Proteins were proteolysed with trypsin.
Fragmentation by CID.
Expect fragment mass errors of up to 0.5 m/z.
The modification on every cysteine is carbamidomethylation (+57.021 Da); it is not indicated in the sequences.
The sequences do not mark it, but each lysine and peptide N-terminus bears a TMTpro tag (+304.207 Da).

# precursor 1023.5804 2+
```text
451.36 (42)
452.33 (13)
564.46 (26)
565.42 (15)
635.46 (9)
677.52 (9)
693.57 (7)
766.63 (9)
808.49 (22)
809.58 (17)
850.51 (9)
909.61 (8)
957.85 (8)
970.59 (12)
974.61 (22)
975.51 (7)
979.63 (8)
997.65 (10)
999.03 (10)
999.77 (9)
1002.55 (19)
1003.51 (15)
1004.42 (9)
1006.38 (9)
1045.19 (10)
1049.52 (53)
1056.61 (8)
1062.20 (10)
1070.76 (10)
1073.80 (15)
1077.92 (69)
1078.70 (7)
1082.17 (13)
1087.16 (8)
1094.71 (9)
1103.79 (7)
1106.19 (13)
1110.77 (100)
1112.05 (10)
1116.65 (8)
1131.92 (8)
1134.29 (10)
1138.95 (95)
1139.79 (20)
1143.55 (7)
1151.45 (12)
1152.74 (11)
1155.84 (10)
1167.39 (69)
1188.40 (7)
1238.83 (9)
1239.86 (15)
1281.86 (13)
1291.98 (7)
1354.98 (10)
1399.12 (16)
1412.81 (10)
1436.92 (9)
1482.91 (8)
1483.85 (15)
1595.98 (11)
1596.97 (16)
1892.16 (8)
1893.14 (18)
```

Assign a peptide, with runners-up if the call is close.
FLQDTIEEMALK
How sure: almost certain, 99%
Alternative assignments: none in contention

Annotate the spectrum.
[(451.36, "y1"), (452.33, "b1"), (564.46, "y2"), (565.42, "b2"), (635.46, "y3"), (677.52, "y9++"), (693.57, "b3"), (766.63, "y4"), (808.49, "b4"), (909.61, "b5"), (1238.83, "y8"), (1482.91, "b10"), (1595.98, "b11")]

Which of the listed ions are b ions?
b1, b2, b3, b4, b5, b10 and b11.